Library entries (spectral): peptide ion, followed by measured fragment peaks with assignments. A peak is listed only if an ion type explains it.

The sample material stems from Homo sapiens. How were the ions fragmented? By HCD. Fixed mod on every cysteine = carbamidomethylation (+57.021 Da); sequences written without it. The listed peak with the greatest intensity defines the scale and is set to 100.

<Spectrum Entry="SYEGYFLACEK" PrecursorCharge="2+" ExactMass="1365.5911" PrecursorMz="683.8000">
<mzs>147.114 223.108 251.102 258.143 293.111 380.147 436.185 507.224 620.309 767.375 987.454 1116.505</mzs>
<intensities>2.9 100.0 25.0 4.4 5.1 5.4 23.4 22.8 9.6 23.1 32.9 22.9</intensities>
<ion>"y1" "a2" "b2" "y2-H2O" "internal-YE" "b3" "y3" "y4" "y5" "y6" "y8" "y9"</ion>
</Spectrum>
Chance of being right: 99%

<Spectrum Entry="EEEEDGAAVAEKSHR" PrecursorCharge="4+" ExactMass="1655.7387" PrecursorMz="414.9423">
<mzs>102.055 110.072 129.066 143.118 171.113 173.055 173.092 175.119 200.103 201.087 225.097 231.097 241.082 242.149 244.092 255.643 259.092 264.156 312.177 319.672 328.676 364.195 370.125 388.135 399.209 449.248 484.767 527.305 656.346 727.384</mzs>
<intensities>55.4 35.4 4.5 100.0 41.5 7.0 22.8 50.5 13.6 7.5 8.1 17.3 65.1 4.5 7.0 4.5 23.7 8.5 8.2 26.9 6.6 91.4 6.8 5.4 63.7 27.8 4.7 50.0 36.7 89.8</intensities>
<ion>"a1" "imm H" "internal-GA" "internal-AV-CO" "internal-AV" "internal-DG" "internal-AE-CO" "y1" "internal-GAA" "internal-AE" "internal-SH" "a2" "b2-H2O" "internal-AAV" "internal-DGA" "y4-NH3(2+)" "b2" "y4(2+)" "y2" "y5-H2O(2+)" "y5(2+)" "y6(2+)" "b3-H2O" "b3" "y3" "y8(2+)" "y9(2+)" "y4" "y5" "y6"</ion>
</Spectrum>
Chance of being right: 99%

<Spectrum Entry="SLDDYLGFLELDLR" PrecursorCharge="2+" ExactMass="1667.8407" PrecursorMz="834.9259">
<mzs>120.080 136.075 173.128 175.119 201.123 215.139 229.117 243.133 288.202 316.150 342.201 344.146 413.164 431.178 516.314 576.225 645.354 689.321 758.438 905.507 962.529 1075.611 1238.667 1353.714 1468.735</mzs>
<intensities>55.7 90.5 58.2 19.5 54.5 8.5 21.7 10.5 45.7 9.0 10.0 4.9 8.4 10.3 7.3 7.0 8.8 4.8 24.4 21.5 100.0 55.0 8.0 11.3 10.9</intensities>
<ion>"imm F" "imm Y" "a2" "y1" "b2" "internal-LE-CO" "internal-LD" "internal-LE" "y2" "b3" "internal-LDL" "internal-LDD" "b4-H2O" "b4" "y4" "b5-H2O" "y5" "b6-H2O" "y6" "y7" "y8" "y9" "y10" "y11" "y12"</ion>
</Spectrum>
Chance of being right: 99%

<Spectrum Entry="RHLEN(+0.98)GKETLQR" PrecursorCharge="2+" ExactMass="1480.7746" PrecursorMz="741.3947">
<mzs>110.071 157.108 175.118 277.141 294.167 495.221 517.306 536.294 634.288 651.319 663.344 732.388 732.881 814.438 831.465 928.475 946.496 965.472 1075.522 1188.612 1307.669 1308.657 1325.684</mzs>
<intensities>9.3 16.5 26.6 4.7 4.5 2.5 12.4 21.8 8.5 98.3 10.6 41.3 81.7 2.5 100.0 7.2 19.6 7.9 5.6 5.1 8.0 5.7 14.1</intensities>
<ion>"imm H" "y1-H2O" "y1" "b2-NH3" "b2" "internal-HLEN(+0.98)" "y4" "b4" "b5-NH3" "b5" "y11(2+)" "p-H2O(2+)" "p-NH3(2+)" "y7-NH3" "y7" "y8-H2O" "y8" "b8" "y9" "y10" "b11" "y11-NH3" "y11"</ion>
</Spectrum>
Chance of being right: 99%